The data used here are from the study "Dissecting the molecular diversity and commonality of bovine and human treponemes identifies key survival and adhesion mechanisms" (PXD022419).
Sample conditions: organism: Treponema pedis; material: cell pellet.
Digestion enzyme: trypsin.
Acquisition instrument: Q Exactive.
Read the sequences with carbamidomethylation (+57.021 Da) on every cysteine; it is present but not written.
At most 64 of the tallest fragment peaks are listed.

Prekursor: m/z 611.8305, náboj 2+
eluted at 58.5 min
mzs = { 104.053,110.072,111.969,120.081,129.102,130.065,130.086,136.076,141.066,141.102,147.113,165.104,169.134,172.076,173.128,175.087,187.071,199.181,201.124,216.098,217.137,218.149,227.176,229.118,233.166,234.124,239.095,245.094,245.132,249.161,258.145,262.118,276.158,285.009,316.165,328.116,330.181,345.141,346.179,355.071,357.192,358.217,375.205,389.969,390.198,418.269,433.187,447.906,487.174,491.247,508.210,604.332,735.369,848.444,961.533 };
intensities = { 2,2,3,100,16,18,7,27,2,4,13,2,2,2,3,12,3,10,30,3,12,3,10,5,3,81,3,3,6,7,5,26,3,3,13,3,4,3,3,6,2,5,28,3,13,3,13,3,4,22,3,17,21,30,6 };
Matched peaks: 147.11: y1, 276.16: y2, 390.20: y3, 491.25: y4, 604.33: y5, 735.37: y6, 848.44: y7, 961.53: y8, 262.12: b2, 375.21: b3, 129.10: y1-18, 130.09: y1-17, 258.15: y2-18, 245.09: b2-17, 357.19: b3-18, 234.12: a2, 199.18: int(LL-28), 216.10: int(TN), 217.14: int(LM-28), 227.18: int(LL), 245.13: int(LM), 345.14: int(TNE), 346.18: int(MLT), 358.22: int(LLM), 104.05: immonium M, 120.08: immonium F
Assignment: NFLLMLTNEK
Match confidence: 0.99
PTMs: none | Molecular formula: C55H91N13O16S | Precursor mass error: +3.0 ppm | Explained intensity: 70% | Bond coverage: 8 of 9 | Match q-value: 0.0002 | Protein match: Lipoprotein (TPE_0614, S5ZSP2) | Position in protein: 205-214 | Neutral mass: 1221.646 Da | Order not fixed by the main ion series: N1-F2